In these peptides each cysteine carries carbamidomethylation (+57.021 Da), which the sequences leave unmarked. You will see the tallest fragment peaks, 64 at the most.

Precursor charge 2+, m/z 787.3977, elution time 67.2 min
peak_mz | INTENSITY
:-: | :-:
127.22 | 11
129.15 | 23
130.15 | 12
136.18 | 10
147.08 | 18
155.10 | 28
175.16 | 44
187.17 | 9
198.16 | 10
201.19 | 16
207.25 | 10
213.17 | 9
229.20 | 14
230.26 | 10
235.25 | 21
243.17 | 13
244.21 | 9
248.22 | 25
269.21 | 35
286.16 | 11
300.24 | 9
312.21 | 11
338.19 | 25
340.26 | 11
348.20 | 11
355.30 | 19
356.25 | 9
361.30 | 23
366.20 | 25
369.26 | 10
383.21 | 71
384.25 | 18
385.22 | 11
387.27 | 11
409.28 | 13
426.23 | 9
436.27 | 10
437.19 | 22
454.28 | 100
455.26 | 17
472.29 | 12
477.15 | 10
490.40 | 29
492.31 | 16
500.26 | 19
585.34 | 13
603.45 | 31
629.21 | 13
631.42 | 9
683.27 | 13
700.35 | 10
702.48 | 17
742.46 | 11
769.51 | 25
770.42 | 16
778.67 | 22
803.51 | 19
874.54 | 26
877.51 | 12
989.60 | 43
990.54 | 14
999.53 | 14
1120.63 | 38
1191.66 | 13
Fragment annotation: {"b5+": 454.28, "b4+": 383.21, "y9+": 989.60, "y10+": 1120.63, "b3+": 269.21, "y5+": 603.45, "y4+": 490.40, "b2+": 155.10, "y8+": 874.54, "y2+": 248.22, "b4-NH3+": 366.20, "y3+": 361.30, "y1-H2O+": 129.15, "b5-NH3+": 437.19, "parent-H2O++": 778.67, "a4+": 355.30, "y7+": 803.51, "b4+ 13C": 384.25, "y1+": 147.08, "y6+": 702.48, "b5+ 13C": 455.26, "y9+ 13C": 990.54, "b6+": 585.34, "b7-NH3+": 683.27, "y11+": 1191.66, "y4-H2O+": 472.29, "a2+": 127.22, "b5-H2O+": 436.27, "b7+": 700.35, "a5+": 426.23}
Candidates: {"(+26)-AGNNAMDATVLEITK": "probable"}
Modified residues: an acetaldehyde adduct on the N-terminus; Precursor error: -0.6 ppm; Matched intensity: 62%; Bond coverage: 13 of 14; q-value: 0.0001; Stretches of unproven order: A1-G2

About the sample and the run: The sample is from Salmonella phage SPN3US. Experimental condition: material: cells; medium: M9CA medium with glucose. Cleaved with trypsin. Measurements were performed with Orbitrap Fusion Lumos as the instrument. Fragment m/z values are accurate only to about 0.5.